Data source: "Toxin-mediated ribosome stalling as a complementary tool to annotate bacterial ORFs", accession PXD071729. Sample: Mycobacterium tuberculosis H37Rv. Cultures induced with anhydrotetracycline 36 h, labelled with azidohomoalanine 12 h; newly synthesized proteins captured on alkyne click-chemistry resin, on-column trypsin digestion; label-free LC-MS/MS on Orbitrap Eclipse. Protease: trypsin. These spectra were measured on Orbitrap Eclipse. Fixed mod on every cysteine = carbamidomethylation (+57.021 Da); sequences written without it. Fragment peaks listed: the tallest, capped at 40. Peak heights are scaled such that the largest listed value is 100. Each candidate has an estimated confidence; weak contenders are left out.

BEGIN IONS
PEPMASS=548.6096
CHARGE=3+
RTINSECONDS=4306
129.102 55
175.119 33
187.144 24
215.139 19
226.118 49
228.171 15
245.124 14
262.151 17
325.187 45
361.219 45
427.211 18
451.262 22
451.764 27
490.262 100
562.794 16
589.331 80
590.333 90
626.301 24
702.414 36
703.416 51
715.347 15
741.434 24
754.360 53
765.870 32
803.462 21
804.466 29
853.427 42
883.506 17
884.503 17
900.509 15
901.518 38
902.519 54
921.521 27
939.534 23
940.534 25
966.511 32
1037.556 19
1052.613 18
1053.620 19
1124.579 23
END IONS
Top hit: ITDW[Trp->Kynurenin]SALVQQAHDR
Probability: 0.90
Not ruled out: none
PTMs: oxidation to kynurenine on W4; Chemical formula: C70H110N22O24; Monoisotopic mass: 1642.8063 Da; Error: +0.4 ppm; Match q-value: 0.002; Source protein: Probable glycine dehydrogenase (decarboxylating) (gcvP, P9WN53); Taxon: Mycobacterium tuberculosis; Observed mass: 1642.807 Da; Order not shown by the fragments: D3-W4, Q10-D13
Ions assigned: 175.12 y1, 187.14 a2, 215.14 b2, 562.79 y10^2, 626.30 y5, 715.35 y12^2, 754.36 y6, 765.87 y13^2, 853.43 y7, 966.51 y8, 1037.56 y9, 1124.58 y10